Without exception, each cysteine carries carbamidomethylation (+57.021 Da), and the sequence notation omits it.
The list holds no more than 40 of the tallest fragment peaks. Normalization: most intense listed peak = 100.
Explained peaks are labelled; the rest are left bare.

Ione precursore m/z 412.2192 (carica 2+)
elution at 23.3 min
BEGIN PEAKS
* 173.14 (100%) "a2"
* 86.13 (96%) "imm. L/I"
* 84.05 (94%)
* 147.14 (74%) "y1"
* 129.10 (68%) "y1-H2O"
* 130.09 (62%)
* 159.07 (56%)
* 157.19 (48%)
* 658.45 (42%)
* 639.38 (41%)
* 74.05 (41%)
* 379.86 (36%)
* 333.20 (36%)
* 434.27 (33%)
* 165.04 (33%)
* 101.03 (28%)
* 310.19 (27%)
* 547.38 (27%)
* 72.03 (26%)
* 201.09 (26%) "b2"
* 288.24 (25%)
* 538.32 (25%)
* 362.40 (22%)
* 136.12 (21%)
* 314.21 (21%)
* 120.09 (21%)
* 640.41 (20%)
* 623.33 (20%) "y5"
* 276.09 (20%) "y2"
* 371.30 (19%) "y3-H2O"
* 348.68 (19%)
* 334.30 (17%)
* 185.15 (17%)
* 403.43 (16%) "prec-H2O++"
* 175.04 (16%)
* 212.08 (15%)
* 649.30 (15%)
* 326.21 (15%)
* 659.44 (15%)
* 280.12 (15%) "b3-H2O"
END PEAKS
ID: EAPHLEK 0.50

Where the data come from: The protein sample was treated with trypsin for digestion. Data acquired on Orbitrap Eclipse. Fragment masses are of low resolution, good to about 0.5 m/z.